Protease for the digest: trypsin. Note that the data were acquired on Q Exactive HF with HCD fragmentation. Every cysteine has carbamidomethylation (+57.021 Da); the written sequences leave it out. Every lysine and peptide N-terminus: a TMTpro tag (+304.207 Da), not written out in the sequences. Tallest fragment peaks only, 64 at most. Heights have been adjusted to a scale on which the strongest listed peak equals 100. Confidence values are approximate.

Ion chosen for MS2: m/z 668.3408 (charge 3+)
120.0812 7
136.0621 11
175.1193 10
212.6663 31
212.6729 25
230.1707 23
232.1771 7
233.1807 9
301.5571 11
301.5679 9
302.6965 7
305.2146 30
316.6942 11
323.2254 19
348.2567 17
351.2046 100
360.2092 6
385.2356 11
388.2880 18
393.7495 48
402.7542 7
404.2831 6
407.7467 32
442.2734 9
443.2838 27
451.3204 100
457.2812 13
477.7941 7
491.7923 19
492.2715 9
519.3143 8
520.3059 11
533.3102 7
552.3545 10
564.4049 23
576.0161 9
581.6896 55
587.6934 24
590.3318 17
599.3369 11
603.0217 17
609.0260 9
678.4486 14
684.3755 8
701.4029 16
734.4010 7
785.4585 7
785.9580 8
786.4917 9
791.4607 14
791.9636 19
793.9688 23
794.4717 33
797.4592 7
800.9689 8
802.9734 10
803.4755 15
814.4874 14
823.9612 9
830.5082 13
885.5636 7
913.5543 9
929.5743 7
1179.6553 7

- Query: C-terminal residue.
  It is lysine (K).

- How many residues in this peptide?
  11 residues in total.

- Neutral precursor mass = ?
  (m/z − 1.00728) × 3 = 2002.001 Da.

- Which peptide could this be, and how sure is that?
  RNGS(+79.97)IVS(+79.97)M(+15.99)NLK (confidence 0.99)

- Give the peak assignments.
    305.2146 tag ion
  316.6942 b3^2
  351.2046 b4-H3PO4^2
  407.7467 b5-H3PO4^2
  451.3204 y1
  457.2812 b6-H3PO4^2
  564.4049 y2
  678.4486 y3
  701.4029 b4-H3PO4
  814.4874 b5-H3PO4
  913.5543 b6-H3PO4

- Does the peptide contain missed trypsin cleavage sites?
  Missed cleavage count: 1; located after R1.

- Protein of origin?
  Potassium voltage-gated channel subfamily B member 2 (Kcnb2, A6H8H5), residues 445 to 455.

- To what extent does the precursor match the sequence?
  We calculate m/z 668.3396, so the error is +1.8 ppm.